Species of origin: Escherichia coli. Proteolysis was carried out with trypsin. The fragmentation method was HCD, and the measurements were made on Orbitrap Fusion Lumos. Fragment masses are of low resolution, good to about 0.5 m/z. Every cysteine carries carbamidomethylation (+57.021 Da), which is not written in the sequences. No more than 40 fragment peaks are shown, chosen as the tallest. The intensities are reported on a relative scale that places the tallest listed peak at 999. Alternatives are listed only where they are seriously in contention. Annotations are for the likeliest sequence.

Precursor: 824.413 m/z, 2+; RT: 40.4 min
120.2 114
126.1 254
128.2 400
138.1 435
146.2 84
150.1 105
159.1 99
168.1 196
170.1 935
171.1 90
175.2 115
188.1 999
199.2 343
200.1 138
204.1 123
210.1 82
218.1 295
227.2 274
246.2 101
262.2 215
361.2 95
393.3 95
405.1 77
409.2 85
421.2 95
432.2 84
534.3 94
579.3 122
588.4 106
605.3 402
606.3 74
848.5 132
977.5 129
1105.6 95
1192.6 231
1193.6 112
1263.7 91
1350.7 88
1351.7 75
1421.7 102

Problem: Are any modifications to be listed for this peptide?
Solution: No reportable modification.

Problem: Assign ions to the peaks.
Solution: 120.2 [immonium F] | 159.1 [immonium W] | 175.2 [y1] | 199.2 [a2] | 210.1 [b2-NH3] | 227.2 [b2] | 361.2 [y2] | 588.4 [y4-NH3] | 605.3 [y4] | 606.3 [y4 iso1] | 848.5 [y6] | 977.5 [y7] | 1105.6 [y8] | 1192.6 [y9] | 1193.6 [y9 iso1] | 1263.7 [y10] | 1350.7 [y11] | 1351.7 [y11 iso1] | 1421.7 [y12]

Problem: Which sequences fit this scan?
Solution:
#1 LLASASQENEPFWR (confidence 0.99)

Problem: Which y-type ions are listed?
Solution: y1, y2, y4, y6, y7, y8, y9, y10, y11 and y12.